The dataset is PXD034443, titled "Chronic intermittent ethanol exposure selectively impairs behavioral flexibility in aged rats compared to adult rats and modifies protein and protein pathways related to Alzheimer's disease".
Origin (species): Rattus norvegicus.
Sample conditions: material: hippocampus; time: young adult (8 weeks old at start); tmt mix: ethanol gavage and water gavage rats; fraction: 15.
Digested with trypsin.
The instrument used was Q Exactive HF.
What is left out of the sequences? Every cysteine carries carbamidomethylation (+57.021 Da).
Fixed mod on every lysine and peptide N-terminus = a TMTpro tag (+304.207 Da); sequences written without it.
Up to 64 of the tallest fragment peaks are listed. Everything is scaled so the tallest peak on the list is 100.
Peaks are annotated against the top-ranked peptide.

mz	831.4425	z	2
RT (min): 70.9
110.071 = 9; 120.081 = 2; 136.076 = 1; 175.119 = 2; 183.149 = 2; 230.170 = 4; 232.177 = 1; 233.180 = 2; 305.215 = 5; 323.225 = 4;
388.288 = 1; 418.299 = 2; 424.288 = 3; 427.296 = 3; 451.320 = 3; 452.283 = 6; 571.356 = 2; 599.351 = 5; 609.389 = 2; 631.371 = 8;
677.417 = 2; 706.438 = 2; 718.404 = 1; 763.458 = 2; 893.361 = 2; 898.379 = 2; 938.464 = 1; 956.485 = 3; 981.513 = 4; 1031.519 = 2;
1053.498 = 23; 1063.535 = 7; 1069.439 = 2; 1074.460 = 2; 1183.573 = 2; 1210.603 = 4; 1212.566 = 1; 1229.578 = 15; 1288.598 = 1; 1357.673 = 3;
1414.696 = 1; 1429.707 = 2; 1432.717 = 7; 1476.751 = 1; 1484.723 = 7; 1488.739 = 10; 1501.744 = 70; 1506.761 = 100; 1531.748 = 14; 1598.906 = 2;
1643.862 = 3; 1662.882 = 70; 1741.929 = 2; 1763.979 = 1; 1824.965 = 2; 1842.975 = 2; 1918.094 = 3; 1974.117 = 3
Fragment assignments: 451.32 = y1+, 609.39 = y3+, 1063.54 = y7+, 1210.60 = y8+, 452.28 = b1+, 599.35 = b2+, 1053.50 = b6+, 424.29 = a1+, 571.36 = a2+, 120.08 = imm. F, 136.08 = imm. Y, 305.22 = intact tag
Ranking:
  FFPYGDASK and a sodium ion in place of a proton (+21.982 Da), position not fixed by the fragments (prob. 0.40)
  something else (prob. 0.60)